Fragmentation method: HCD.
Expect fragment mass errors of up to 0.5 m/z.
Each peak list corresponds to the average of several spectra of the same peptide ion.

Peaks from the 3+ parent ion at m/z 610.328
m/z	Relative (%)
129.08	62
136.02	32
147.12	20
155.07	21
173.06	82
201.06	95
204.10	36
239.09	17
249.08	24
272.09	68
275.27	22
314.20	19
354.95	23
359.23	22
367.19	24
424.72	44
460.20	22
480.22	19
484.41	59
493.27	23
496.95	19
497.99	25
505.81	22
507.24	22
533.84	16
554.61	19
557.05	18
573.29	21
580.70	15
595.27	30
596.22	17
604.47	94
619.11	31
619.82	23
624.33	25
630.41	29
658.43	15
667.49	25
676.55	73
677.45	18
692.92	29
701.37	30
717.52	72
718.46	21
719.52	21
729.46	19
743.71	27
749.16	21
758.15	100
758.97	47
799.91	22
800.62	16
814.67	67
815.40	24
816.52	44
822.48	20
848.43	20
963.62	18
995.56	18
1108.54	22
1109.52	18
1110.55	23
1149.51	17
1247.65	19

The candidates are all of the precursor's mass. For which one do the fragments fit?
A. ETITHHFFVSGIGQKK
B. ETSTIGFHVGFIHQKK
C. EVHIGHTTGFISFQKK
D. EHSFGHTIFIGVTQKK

Option A: ETITHHFFVSGIGQKK. Matching the b and y ions to the spectrum gives 18 for A, 4 for B, 3 for C and 2 for D.

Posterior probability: 99%
Annotation: {"y1 +K": 147.12, "y2 +K": 275.27, "y4 +GQ": 460.20, "y5 +I": 573.29, "y6 +G": 630.41, "y7 +S": 717.52, "y7^2+": 359.23, "y8 +V": 816.52, "y9 +F": 963.62, "y10 +F": 1110.55, "y11 +H": 1247.65, "y11^2+": 624.33, "y12^2+ +H": 692.92, "y13^2+ +T": 743.71, "y14^2+ +I": 799.91, "y14^3+": 533.84, "b8^2+": 507.24, "b9^2+ +V": 557.05, "y1-H2O": 129.08, "b6-H2O": 701.37, "b7-H2O": 848.43, "b11-H2O^2+": 619.82, "b12-H2O^2+": 676.55, "prec-H2O^3+": 604.47, "y7 isotope": 718.46}